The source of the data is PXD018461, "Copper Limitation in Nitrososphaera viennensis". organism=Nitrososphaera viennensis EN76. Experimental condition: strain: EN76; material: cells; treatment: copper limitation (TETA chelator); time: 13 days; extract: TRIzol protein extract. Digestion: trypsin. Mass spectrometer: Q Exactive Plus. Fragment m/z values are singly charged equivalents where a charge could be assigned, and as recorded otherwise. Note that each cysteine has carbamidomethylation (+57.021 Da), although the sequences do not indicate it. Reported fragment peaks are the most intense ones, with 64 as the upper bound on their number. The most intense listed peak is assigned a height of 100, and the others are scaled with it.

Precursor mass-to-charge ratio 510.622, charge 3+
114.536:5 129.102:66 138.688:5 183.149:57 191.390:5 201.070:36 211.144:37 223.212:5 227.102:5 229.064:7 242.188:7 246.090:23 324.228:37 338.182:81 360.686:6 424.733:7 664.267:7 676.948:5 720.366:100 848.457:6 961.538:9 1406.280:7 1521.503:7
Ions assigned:
338.182: y2
720.366: y6
360.686: y6++
848.457: y7
424.733: y7++
961.538: y8
246.090: b2
229.064: b2-NH3
183.149: int(PI-CO)
211.144: int(PI)
242.188: int(LK)
324.228: int(PIL)
Hits:
- MNPILLKPLGDYR: strong, 90%
Molecular formula: C70H116N18O18S | Theoretical neutral mass: 1528.8436 Da | Taxon: Nitrososphaera viennensis | Order not fixed by the main ion series: M1-N2, P3-L5, P8-D11, Y12-R13